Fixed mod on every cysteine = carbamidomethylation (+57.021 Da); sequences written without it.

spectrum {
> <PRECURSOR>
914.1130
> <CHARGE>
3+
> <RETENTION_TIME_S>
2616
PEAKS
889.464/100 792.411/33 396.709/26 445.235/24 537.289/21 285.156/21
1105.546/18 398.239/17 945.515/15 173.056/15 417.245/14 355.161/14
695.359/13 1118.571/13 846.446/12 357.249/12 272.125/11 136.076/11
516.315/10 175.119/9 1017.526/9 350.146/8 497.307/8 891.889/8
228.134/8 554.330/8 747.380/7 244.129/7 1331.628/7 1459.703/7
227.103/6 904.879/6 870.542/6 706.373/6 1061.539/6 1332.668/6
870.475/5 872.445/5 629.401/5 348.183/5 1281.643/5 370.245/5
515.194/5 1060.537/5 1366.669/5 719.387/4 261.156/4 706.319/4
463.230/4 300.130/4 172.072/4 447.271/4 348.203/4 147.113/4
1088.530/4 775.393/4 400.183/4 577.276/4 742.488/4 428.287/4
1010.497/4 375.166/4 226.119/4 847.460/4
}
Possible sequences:
- (carb)-EVQPLHVVCPEQYTQPPPAQSHR (prob. 0.99)
Taxon: Homo sapiens
Observed mass: 2739.317 Da
Interpreted peaks:
175.119: y1
695.359: y6
348.183: y6^2
792.411: y7
396.709: y7^2
889.464: y8
445.235: y8^2
1017.526: y9
1118.571: y10
1281.643: y11
173.056: b1
272.125: b2
400.183: b3
747.380: b6
846.446: b7
945.515: b8
1105.546: b9
1459.703: b12
872.445: y8-NH3
244.129: a2
719.387: a6
226.119: internal-QP
227.103: internal-PE
228.134: internal-VQ
348.203: internal-PLH
355.161: internal-PEQ
447.271: internal-PLHV
515.194: internal-CPEQ
706.373: internal-PLHVVC
136.076: imm Y

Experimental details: Derived from Homo sapiens. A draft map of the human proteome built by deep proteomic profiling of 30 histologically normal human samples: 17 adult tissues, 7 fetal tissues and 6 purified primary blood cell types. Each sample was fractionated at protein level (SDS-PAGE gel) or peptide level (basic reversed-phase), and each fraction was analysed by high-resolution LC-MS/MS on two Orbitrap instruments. Sample conditions: clinical group: histologically normal; time: adult; material: monocytes; extract: basic reversed-phase peptide fractionation; method: basic reversed-phase fractionation, LTQ Orbitrap Elite; fraction: 10. Cleavage enzyme: trypsin. Tandem mass spectra were obtained by HCD.